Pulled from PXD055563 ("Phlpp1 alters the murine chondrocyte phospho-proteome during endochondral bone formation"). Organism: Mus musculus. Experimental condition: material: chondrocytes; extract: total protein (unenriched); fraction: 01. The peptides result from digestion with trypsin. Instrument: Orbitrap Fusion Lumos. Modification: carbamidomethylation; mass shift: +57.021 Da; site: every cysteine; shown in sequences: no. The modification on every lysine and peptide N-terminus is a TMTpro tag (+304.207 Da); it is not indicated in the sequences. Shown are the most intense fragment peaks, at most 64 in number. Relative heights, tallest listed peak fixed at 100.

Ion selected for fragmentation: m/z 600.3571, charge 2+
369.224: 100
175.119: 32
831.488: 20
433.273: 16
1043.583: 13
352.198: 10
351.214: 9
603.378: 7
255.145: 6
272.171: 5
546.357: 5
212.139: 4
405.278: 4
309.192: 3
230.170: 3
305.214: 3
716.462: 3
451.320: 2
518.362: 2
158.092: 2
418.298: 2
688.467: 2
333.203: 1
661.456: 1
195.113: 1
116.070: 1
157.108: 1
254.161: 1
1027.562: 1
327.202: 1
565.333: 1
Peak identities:
175.119 y1 +R
272.171 y2 +P
369.224 y3 +P
433.273 b1 +Q
546.357 b2 +I
603.378 b3 +G
716.462 b4 +I
831.488 b5 +D
157.108 y1-H2O
158.092 y1-NH3
254.161 y2-H2O
255.145 y2-NH3
351.214 y3-H2O
352.198 y3-NH3
405.278 a1
518.362 a2
688.467 a4
195.113 internal PP
305.214 intact tag
Candidates, best first:
  QIGIDPPR (high)
Modified residues: only the fixed ones | Formula: C47[13C]7H91N13[15N]2O15 | Calculated monoisotopic mass: 1198.6995 Da | Error: +0.2 ppm | Intensity explained: 87% | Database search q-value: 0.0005 | Protein's organism: Mus musculus | Residues whose order the peaks leave open: none